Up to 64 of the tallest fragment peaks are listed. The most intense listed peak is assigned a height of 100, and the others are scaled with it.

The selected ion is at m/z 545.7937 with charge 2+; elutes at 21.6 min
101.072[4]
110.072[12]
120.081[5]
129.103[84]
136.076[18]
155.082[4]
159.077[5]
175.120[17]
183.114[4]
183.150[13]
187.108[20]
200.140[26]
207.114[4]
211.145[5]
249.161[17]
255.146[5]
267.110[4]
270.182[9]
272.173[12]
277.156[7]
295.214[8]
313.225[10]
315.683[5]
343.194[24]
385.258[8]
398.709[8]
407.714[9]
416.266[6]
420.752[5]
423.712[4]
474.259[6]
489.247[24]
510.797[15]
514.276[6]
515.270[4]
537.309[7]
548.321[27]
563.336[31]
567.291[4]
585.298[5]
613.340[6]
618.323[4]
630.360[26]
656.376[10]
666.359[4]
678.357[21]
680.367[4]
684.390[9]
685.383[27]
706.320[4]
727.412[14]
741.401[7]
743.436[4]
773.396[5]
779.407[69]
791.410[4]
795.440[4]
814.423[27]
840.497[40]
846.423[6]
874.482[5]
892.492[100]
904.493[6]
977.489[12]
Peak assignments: y1 = 175.120, y2 = 272.173, y3 = 385.258, y4 = 548.321, y5 = 685.383, y5++ = 343.194, y6 = 814.423, y6++ = 407.714, y7 = 977.489, y7++ = 489.247, b2 = 277.156, b5 = 706.320, y2-NH3 = 255.146, y6-H2O++ = 398.709, a2 = 249.161, imm(H) = 110.072, imm(Y) = 136.076
Ranking:
1. IYEHYLPR (prob. 90%)
PTMs: none; Molecular formula: C52H75N13O13; Precursor error: +11.1 ppm; Explained intensity: 29%; Cleavages seen: 7 of 7; Observed mass: 1089.573 Da; Order not fixed by the main ion series: none

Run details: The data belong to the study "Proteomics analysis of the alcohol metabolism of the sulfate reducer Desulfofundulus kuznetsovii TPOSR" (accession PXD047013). Sampled organism(s): Desulfofundulus sp. TPOSR. Sample details: strain: TPOSR (DSM 110707); genome: GCF_011393055.1; material: cells; treatment: lactate (20 mM) as electron donor; time: mid-exponential phase. Digestion protease: trypsin. Spectra from Orbitrap Exploris 480, fragmentation method HCD.